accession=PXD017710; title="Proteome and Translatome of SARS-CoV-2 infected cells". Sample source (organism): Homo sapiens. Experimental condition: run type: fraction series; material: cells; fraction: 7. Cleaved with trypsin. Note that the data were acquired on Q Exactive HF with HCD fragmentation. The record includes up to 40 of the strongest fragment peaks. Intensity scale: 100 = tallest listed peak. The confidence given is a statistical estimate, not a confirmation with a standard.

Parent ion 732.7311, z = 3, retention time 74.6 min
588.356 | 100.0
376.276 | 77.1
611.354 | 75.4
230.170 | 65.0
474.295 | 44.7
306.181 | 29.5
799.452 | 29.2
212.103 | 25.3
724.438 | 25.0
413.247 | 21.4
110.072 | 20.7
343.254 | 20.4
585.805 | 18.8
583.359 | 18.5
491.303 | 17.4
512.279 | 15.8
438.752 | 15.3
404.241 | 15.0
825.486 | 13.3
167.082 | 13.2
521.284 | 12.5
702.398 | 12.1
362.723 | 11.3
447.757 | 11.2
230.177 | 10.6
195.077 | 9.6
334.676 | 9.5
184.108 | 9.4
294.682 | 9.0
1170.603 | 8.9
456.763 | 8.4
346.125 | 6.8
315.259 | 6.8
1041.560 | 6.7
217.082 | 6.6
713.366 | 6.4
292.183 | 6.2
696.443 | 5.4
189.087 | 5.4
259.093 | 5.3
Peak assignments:
376.276	y_1 +K[+229.1629]
491.303	y_2 +D
588.356	y_3 +P
294.682	y_3^2+
702.398	y_4 +N
799.452	y_5 +P
343.254	b_1 +[+229.1629]-L
474.295	b_2 +M
611.354	b_3 +H
306.181	b_3^2+
724.438	b_4 +L
362.723	b_4^2+
825.486	b_5 +T
413.247	b_5^2+
456.763	b_6^2+ +S
1041.560	b_7 +E
521.284	b_7^2+
1170.603	b_8 +E
585.805	b_8^2+
404.241	b_5-H2O^2+
447.757	b_6-H2O^2+
512.279	b_7-H2O^2+
315.259	a_1
583.359	a_3
696.443	a_4
184.108	NP-CO internal
189.087	TS internal
212.103	NP internal
217.082	SE internal
259.093	EE internal
346.125	SEE internal
110.072	H immonium
230.170	whole tag
Likeliest peptide: [+229.1629]-LMHLTSEELNPNPDK[+229.1629] (confidence 0.99)
Precursor mass error: +2.4 ppm; Intensity explained: 91%; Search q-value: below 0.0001; Protein: NudC domain-containing protein 1 (NUDCD1, Q96RS6); Taxon: Homo sapiens; Measured neutral mass: 2195.171 Da; Stretches of unproven order: L9-N10